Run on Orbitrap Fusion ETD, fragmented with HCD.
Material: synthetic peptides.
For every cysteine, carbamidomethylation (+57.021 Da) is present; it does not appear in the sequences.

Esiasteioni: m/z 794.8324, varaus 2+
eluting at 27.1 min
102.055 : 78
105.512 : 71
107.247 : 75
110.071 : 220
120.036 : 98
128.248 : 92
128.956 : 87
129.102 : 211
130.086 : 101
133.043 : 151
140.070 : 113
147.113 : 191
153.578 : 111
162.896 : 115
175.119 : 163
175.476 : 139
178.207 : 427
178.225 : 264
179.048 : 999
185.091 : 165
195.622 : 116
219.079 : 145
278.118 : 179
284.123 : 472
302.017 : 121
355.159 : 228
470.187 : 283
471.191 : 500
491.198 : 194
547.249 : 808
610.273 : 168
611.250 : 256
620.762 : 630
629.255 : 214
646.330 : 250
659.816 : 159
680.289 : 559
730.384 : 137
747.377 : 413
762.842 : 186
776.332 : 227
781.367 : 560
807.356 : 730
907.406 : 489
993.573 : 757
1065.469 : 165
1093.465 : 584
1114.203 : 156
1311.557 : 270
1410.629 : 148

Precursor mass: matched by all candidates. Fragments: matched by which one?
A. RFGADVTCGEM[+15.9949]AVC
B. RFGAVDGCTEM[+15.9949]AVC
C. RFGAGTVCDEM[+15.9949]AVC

RFGADVTCGEM[+15.9949]AVC, listed as A. Matched b and y ions by option: 10 for A, 8 for B and 7 for C.

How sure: 99%
Ion assignments: 102.055 Imm-E, 133.043 Imm-C(cam), 179.048 y1, 278.118 y2, 547.249 b5, 620.762 b11^2, 646.330 b6, 747.377 b7, 762.842 p-CH4SO^2, 907.406 b8, 1065.469 a10, 1093.465 b10, 1311.557 b12, 1410.629 b13